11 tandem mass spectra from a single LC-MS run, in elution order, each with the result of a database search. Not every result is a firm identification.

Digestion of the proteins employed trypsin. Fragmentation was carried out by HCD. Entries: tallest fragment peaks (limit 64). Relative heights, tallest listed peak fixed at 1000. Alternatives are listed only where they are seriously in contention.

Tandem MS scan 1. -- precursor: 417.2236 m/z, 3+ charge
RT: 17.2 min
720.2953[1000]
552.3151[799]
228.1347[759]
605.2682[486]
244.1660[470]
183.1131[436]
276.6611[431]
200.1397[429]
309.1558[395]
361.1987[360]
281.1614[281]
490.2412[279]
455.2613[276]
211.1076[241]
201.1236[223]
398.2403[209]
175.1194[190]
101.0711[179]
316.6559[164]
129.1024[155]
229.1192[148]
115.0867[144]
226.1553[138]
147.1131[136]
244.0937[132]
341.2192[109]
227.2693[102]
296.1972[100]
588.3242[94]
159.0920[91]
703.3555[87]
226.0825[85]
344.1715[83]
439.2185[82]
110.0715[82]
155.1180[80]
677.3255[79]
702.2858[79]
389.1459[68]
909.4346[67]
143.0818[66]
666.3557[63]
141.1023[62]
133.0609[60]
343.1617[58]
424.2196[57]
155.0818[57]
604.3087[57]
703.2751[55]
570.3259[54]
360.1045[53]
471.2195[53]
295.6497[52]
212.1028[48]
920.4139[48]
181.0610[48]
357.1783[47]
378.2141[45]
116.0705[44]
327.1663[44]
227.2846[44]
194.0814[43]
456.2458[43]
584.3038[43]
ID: LNIDQNPGT(-h2o)APK (85%)
Modified residues: dehydration on T9 | Calculated monoisotopic mass: 1248.6462 Da | Explained intensity: 47%
Peak assignments: 101.0711 -> immonium Q | 129.1024 -> y1-H2O | 147.1131 -> y1 | 200.1397 -> a2 | 211.1076 -> b2-NH3 | 212.1028 -> internal-GT(-h2o)A | 226.1553 -> y2-H2O | 228.1347 -> b2 | 244.1660 -> y2 | 276.6611 -> y6^2 | 309.1558 -> internal-PGT(-h2o)A | 341.2192 -> b3 | 343.1617 -> internal-NID | 357.1783 -> internal-IDQ | 398.2403 -> y4 | 439.2185 -> b4-NH3 | 455.2613 -> y5 | 456.2458 -> b4 | 471.2195 -> internal-NIDQ | 552.3151 -> y6 | 584.3038 -> b5 | 666.3557 -> y7

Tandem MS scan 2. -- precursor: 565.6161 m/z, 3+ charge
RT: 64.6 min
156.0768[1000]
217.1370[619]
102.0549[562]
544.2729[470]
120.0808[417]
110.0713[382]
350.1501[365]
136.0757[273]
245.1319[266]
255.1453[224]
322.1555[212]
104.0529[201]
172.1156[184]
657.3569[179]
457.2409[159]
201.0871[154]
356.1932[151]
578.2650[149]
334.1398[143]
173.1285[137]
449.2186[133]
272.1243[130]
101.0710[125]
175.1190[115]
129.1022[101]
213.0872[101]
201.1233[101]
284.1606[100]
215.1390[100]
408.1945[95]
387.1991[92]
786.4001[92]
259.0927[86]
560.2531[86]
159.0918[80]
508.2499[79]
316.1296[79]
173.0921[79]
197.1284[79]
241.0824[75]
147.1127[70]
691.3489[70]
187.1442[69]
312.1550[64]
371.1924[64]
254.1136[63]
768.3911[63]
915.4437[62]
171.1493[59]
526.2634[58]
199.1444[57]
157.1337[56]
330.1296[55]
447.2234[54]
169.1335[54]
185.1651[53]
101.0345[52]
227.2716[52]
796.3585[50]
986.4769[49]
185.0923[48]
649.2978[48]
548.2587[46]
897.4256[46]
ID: MIYSTLAEELSTTVH (99%)
Modified residues: none | Calculated monoisotopic mass: 1693.8233 Da | Explained intensity: 65% | Cleavage: one end was not made by the enzyme
Peak assignments: 102.0549 -> immonium E | 104.0529 -> immonium M | 110.0713 -> immonium H | 136.0757 -> immonium Y | 156.0768 -> y1 | 173.0921 -> internal-AE-CO | 173.1285 -> internal-LS-CO | 187.1442 -> internal-TL-CO | 197.1284 -> internal-TL-H2O | 201.0871 -> internal-AE | 201.1233 -> internal-LS | 215.1390 -> internal-TL | 217.1370 -> a2 | 241.0824 -> internal-EE-H2O | 245.1319 -> b2 | 255.1453 -> y2 | 259.0927 -> internal-EE | 330.1296 -> internal-AEE | 356.1932 -> y3 | 408.1945 -> b3 | 449.2186 -> y8-H2O^2 | 457.2409 -> y4 | 526.2634 -> y5-H2O | 544.2729 -> y5 | 578.2650 -> b5-H2O | 657.3569 -> y6 | 691.3489 -> b6-H2O | 768.3911 -> y7-H2O | 786.4001 -> y7 | 897.4256 -> y8-H2O | 915.4437 -> y8 | 986.4769 -> y9

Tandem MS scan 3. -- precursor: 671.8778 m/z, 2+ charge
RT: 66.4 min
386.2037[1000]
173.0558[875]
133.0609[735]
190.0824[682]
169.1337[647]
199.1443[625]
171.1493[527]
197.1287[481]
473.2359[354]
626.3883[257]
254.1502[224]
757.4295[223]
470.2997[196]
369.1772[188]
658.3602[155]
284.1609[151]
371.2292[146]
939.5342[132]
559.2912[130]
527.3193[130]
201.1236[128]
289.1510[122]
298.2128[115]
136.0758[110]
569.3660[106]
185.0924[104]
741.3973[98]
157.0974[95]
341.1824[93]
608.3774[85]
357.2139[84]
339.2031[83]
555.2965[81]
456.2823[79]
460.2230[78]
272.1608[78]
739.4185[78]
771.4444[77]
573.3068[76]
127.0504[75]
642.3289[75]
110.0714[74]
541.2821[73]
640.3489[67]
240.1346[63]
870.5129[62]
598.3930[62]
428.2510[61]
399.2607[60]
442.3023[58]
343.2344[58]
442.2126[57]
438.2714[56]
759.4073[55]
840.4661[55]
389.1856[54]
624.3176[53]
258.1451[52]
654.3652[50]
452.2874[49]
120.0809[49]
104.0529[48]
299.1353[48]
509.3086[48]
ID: VVVTGLGMLSPVGN (99%)
Modified residues: none | Calculated monoisotopic mass: 1341.7326 Da | Explained intensity: 80% | Cleavage: one end was not made by the enzyme
Peak assignments: 104.0529 -> immonium M | 133.0609 -> y1 | 157.0974 -> internal-VG | 169.1337 -> internal-PV-CO | 171.1493 -> a2 | 173.0558 -> y2-NH3 | 185.0924 -> internal-SP | 190.0824 -> y2 | 197.1287 -> internal-PV | 199.1443 -> b2 | 201.1236 -> internal-VT | 240.1346 -> internal-VTG-H2O | 254.1502 -> internal-PVG | 258.1451 -> internal-VTG | 272.1608 -> internal-TGL | 284.1609 -> internal-SPV | 289.1510 -> y3 | 298.2128 -> b3 | 341.1824 -> internal-SPVG | 357.2139 -> internal-VVTG | 369.1772 -> y4-NH3 | 371.2292 -> internal-VTGL | 386.2037 -> y4 | 389.1856 -> internal-GMLS | 399.2607 -> b4 | 438.2714 -> b5-H2O | 456.2823 -> b5 | 473.2359 -> y5 | 569.3660 -> b6 | 598.3930 -> a7 | 608.3774 -> b7-H2O | 626.3883 -> b7 | 739.4185 -> b8-H2O | 757.4295 -> b8 | 870.5129 -> b9 | 939.5342 -> b10-H2O

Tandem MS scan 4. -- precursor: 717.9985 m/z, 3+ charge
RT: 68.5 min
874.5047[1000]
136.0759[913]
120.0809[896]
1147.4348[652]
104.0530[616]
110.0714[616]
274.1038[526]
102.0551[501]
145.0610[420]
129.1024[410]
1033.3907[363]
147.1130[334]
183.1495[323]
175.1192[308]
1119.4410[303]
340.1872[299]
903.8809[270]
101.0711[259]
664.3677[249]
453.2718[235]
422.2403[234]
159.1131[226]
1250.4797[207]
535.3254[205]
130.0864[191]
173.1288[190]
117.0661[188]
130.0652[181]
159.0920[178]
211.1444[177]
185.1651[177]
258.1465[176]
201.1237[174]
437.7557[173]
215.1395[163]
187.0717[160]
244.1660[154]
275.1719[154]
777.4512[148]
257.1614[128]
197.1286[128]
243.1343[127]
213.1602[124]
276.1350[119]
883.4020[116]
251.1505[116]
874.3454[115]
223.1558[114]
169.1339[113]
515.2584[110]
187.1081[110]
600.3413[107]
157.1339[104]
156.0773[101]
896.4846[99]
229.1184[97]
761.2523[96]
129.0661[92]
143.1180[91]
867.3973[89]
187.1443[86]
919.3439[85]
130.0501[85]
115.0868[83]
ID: SGEIDMTYNNMPIELFQK plus a sodium ion in place of a proton (+21.982 Da), site not determined (90%)
Peak assignments: 101.0711 -> immonium Q | 102.0551 -> immonium E | 104.0530 -> immonium M | 117.0661 -> a2 | 120.0809 -> immonium F | 129.1024 -> y1-H2O | 130.0864 -> y1-NH3 | 136.0759 -> immonium Y | 145.0610 -> b2 | 147.1130 -> y1 | 183.1495 -> internal-PI-CO | 187.0717 -> internal-GE | 211.1444 -> internal-PI | 215.1395 -> internal-EI-CO | 243.1343 -> internal-EI | 257.1614 -> y2-H2O | 258.1465 -> y2-NH3 | 274.1038 -> b3 | 275.1719 -> y2 | 276.1350 -> internal-FQ | 340.1872 -> internal-PIE | 422.2403 -> y3 | 437.7557 -> y7^2 | 453.2718 -> internal-PIEL | 535.3254 -> y4 | 600.3413 -> internal-PIELF | 664.3677 -> y5 | 777.4512 -> y6 | 874.5047 -> y7 | 883.4020 -> y14^2 | 919.3439 -> b8 | 1033.3907 -> b9 | 1119.4410 -> a10 | 1147.4348 -> b10

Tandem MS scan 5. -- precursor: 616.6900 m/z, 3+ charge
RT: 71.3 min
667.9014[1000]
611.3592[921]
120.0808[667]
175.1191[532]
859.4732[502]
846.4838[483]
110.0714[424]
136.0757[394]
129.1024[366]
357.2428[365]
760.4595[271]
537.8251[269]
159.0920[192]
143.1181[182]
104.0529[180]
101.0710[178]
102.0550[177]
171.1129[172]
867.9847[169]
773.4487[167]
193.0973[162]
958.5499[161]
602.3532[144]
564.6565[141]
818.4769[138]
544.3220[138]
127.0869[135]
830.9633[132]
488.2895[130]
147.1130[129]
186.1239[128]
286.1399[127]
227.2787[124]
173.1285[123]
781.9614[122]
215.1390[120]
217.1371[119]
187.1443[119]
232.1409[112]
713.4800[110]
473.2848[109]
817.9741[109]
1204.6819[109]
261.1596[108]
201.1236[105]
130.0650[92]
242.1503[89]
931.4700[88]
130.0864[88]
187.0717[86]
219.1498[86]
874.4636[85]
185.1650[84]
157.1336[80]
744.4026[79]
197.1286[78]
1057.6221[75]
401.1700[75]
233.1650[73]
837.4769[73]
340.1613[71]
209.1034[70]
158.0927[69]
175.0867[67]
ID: (carb)-IGDGKIFVFDVARVIR (65%); alternatively IGDGK(carb)IFVFDVARVIR (15%)
The peaks do not settle the modification site.
Peak assignments (best match): 120.0808 -> immonium F | 129.1024 -> a1 | 143.1181 -> internal-VA-CO | 158.0927 -> y1-NH3 | 171.1129 -> internal-VA | 175.1191 -> y1 | 186.1239 -> a2 | 233.1650 -> internal-IF-CO | 261.1596 -> internal-IF | 286.1399 -> internal-DVA | 357.2428 -> y6^2 | 488.2895 -> y8^2 | 537.8251 -> y9^2 | 564.6565 -> y15^3 | 602.3532 -> y10-H2O^2 | 611.3592 -> y10^2 | 667.9014 -> y11^2 | 713.4800 -> y6 | 760.4595 -> y13^2 | 817.9741 -> y14^2 | 818.4769 -> y14^2 iso1 | 837.4769 -> b15^2 | 846.4838 -> y15^2 | 958.5499 -> y8-NH3 | 1057.6221 -> y9-NH3 | 1204.6819 -> y10-NH3

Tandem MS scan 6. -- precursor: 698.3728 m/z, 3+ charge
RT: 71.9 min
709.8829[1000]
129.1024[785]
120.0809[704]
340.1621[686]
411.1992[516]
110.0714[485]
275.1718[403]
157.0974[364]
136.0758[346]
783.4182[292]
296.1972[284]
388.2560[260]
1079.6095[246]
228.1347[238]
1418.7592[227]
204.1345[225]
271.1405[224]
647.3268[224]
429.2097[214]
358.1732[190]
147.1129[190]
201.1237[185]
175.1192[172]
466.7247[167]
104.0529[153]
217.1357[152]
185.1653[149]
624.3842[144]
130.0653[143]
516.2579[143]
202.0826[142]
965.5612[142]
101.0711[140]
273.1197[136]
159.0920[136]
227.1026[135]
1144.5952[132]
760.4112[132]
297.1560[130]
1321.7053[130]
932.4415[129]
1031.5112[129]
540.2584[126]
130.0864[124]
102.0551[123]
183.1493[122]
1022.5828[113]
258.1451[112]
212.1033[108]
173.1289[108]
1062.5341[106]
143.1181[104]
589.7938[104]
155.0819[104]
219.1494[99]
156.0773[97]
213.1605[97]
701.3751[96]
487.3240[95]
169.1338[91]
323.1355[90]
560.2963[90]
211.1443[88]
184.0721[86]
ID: (carb)-LNSAVFPGGQGGPLMHVIAGK (90%)
Modified residues: carbamylation on the N-terminus | Calculated monoisotopic mass: 2092.0888 Da | Explained intensity: 69%
Peak assignments: 101.0711 -> immonium Q | 104.0529 -> immonium M | 110.0714 -> immonium H | 120.0809 -> immonium F | 129.1024 -> a1 | 130.0864 -> y1-NH3 | 147.1129 -> y1 | 155.0819 -> internal-PG | 157.0974 -> b1 | 183.1493 -> internal-PL-CO | 184.0721 -> internal-NS-H2O | 185.1653 -> internal-VI-CO | 202.0826 -> internal-NS | 204.1345 -> y2 | 211.1443 -> internal-PL | 212.1033 -> internal-PGG | 213.1605 -> internal-VI | 258.1451 -> y3-NH3 | 271.1405 -> b2 | 273.1197 -> internal-NSA | 275.1718 -> y3 | 340.1621 -> b3-H2O | 358.1732 -> b3 | 388.2560 -> y4 | 411.1992 -> b4-H2O | 429.2097 -> b4 | 487.3240 -> y5 | 624.3842 -> y6 | 701.3751 -> y15-NH3^2 | 709.8829 -> y15^2 | 783.4182 -> y16^2 | 965.5612 -> y9 | 1022.5828 -> y10 | 1079.6095 -> y11 | 1321.7053 -> y14 | 1418.7592 -> y15

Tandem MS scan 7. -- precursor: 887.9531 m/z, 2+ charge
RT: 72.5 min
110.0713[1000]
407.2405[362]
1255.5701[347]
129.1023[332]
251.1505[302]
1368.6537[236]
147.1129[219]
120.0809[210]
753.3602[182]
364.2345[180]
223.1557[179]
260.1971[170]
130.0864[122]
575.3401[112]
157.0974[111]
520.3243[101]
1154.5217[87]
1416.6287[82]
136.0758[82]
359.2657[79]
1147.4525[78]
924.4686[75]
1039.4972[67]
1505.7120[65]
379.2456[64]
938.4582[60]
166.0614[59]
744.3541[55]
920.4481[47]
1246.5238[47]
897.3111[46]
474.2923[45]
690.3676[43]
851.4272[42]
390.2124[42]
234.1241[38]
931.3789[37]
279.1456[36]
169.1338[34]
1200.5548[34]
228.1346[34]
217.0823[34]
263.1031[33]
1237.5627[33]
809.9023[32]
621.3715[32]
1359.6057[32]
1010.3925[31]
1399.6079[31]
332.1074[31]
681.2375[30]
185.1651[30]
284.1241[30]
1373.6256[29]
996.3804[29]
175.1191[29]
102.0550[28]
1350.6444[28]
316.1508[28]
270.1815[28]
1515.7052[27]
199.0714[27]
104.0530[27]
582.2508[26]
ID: (carb)-IIHLTDDSFDTDVLK (85%)
Modified residues: carbamylation on the N-terminus | Calculated monoisotopic mass: 1773.8785 Da | Explained intensity: 86%
Peak assignments: 110.0713 -> immonium H | 120.0809 -> immonium F | 129.1023 -> a1 | 130.0864 -> y1-NH3 | 147.1129 -> y1 | 157.0974 -> b1 | 199.0714 -> internal-TD-H2O | 217.0823 -> internal-TD | 223.1557 -> internal-IH-CO | 251.1505 -> internal-IH | 260.1971 -> y2 | 263.1031 -> internal-FD | 270.1815 -> b2 | 316.1508 -> internal-TDV | 332.1074 -> internal-TDD | 359.2657 -> y3 | 364.2345 -> internal-IHL | 379.2456 -> a3 | 407.2405 -> b3 | 474.2923 -> y4 | 520.3243 -> b4 | 575.3401 -> y5 | 621.3715 -> b5 | 690.3676 -> y6 | 744.3541 -> y13-H2O^2 | 753.3602 -> y13^2 | 809.9023 -> y14^2 | 851.4272 -> b7 | 920.4481 -> b8-H2O | 924.4686 -> y8 | 938.4582 -> b8 | 1039.4972 -> y9 | 1154.5217 -> y10 | 1200.5548 -> b10 | 1237.5627 -> y11-H2O | 1255.5701 -> y11 | 1350.6444 -> y12-H2O | 1368.6537 -> y12 | 1416.6287 -> b12 | 1505.7120 -> y13 | 1515.7052 -> b13

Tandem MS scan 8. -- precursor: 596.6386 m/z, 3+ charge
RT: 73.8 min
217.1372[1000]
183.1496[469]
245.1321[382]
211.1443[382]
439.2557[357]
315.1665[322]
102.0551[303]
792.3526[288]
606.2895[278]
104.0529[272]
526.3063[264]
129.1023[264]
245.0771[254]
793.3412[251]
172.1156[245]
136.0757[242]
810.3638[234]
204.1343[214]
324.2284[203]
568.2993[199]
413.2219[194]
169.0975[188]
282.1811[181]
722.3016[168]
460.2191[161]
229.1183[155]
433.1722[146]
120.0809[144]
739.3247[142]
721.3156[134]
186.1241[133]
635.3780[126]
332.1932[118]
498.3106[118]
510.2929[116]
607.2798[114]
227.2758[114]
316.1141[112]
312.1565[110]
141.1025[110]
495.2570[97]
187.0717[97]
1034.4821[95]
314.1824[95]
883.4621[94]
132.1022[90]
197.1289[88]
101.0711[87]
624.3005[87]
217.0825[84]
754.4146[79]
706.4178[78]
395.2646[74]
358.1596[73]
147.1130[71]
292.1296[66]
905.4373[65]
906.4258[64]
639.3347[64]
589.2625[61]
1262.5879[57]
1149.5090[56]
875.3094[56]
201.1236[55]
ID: no confident match

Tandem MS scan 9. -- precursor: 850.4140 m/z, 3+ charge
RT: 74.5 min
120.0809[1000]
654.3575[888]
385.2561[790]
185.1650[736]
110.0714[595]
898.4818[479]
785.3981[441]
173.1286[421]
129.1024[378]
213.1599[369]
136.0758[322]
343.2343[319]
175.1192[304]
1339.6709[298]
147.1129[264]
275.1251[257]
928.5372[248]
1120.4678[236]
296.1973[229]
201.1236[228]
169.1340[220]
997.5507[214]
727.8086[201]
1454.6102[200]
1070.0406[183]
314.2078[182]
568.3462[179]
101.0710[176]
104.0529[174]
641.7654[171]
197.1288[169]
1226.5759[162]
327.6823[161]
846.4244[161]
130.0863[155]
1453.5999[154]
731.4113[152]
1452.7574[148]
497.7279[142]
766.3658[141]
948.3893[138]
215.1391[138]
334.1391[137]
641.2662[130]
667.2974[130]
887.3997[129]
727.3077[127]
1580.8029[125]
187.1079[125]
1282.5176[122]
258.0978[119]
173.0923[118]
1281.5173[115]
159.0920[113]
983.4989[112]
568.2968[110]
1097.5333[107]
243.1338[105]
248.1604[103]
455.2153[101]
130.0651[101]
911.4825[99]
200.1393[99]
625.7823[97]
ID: ATPHIN(-nh3)AEMGDFADVVLMPGDPLR (35%)
Peak assignments: 104.0529 -> immonium M | 110.0714 -> immonium H | 120.0809 -> immonium F | 173.0923 -> b2 | 175.1192 -> y1 | 327.6823 -> y6^2 | 334.1391 -> internal-DFA | 385.2561 -> y3 | 654.3575 -> y6 | 727.3077 -> b14^2 | 727.8086 -> b14^2 iso1 | 785.3981 -> y7 | 898.4818 -> y8 | 997.5507 -> y9 | 1120.4678 -> b11 | 1453.5999 -> b14 | 1454.6102 -> b14 iso1

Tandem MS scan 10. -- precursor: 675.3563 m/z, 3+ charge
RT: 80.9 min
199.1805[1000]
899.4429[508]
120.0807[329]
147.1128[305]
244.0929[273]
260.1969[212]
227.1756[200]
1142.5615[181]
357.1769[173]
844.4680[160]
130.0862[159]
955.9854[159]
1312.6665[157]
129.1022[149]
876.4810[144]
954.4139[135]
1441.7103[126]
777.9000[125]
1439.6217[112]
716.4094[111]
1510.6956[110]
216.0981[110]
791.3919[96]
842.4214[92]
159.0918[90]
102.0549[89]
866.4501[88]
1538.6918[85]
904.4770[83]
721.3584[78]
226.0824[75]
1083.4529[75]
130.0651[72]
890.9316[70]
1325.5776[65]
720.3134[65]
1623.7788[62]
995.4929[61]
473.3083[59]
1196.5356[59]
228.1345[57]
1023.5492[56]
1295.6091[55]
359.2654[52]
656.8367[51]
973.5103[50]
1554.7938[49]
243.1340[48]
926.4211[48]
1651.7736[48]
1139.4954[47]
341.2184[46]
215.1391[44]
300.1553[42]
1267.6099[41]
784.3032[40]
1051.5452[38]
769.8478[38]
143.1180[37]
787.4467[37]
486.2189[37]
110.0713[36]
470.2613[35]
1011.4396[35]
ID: unassigned

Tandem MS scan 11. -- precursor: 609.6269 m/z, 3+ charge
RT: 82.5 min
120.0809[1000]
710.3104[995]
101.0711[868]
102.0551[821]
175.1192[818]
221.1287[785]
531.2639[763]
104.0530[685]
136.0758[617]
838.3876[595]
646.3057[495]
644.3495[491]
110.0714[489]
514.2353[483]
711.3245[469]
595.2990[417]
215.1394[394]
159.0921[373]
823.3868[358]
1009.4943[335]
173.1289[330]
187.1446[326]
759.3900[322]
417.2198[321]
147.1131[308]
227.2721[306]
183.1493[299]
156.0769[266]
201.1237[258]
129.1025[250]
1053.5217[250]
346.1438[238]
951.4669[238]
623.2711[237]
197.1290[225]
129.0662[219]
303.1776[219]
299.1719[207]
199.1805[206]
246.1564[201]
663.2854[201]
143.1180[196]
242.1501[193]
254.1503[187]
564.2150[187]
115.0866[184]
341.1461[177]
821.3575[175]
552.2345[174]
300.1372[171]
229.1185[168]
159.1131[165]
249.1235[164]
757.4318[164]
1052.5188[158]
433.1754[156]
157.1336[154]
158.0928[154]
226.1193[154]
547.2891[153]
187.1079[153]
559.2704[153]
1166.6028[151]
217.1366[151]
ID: MSVMDVVELISAM(ox)EEK (90%)
Modified residues: oxidation on M13 | Calculated monoisotopic mass: 1825.8512 Da | Explained intensity: 25% | Cleavage: one end was not made by the enzyme
Peak assignments: 102.0551 -> immonium E | 104.0530 -> immonium M | 129.1025 -> y1-H2O | 147.1131 -> y1 | 300.1372 -> b3-H2O | 552.2345 -> y4 | 559.2704 -> y5-CH4SO | 564.2150 -> b5 | 623.2711 -> y5 | 646.3057 -> y6-CH4SO | 663.2854 -> b6 | 710.3104 -> y6 | 759.3900 -> y7-CH4SO | 823.3868 -> y7